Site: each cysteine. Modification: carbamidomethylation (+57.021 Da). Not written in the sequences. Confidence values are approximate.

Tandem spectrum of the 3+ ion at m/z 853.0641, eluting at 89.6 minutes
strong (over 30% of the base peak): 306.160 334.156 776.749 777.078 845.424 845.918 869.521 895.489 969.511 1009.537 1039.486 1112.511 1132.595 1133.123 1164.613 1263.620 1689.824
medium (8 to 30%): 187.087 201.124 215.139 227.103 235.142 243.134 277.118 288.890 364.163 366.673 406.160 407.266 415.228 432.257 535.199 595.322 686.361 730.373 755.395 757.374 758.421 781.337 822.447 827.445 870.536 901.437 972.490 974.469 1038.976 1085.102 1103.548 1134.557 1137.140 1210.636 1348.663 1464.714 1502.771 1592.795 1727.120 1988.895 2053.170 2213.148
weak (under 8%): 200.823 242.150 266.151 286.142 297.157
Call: FWFEEEPESIMYFNLYREK
Confidence: confident
Modified residues: none | Theoretical neutral mass: 2556.1671 Da | Precursor mass error: +1.3 ppm | Matched intensity: 52% | Backbone bonds with an ion: 11 of 18 | From protein: ELMO domain-containing protein 2 (ELMOD2, Q8IZ81) | Location: 255-273 | Protein's organism: Homo sapiens | Residues whose order the peaks leave open: F1-W2, E8-I10, N14-L15, R17-K19
Fragment annotation: internal-SI = 201.124; internal-EP = 227.103; internal-FE = 277.118; a2 = 306.160; b2 = 334.156; internal-FEE = 406.160; y3-NH3 = 415.228; y3 = 432.257; y4 = 595.322; y6 = 822.447; y13++ = 845.424; y14-NH3++ = 901.437; y7 = 969.511; y15++ = 974.469; y16++ = 1038.976; y16++ 13C = 1039.486; y17++ = 1112.511; y8 = 1132.595; y9 = 1263.620; y12 = 1592.795; y13 = 1689.824

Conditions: Biological source: Homo sapiens. Sample conditions: strain: U2OS; treatment: hydroxyurea; time: 2 h; extract: His10-SUMO-2 conjugate purification (denaturing). Protease for the digest: trypsin. Fragmentation method: HCD.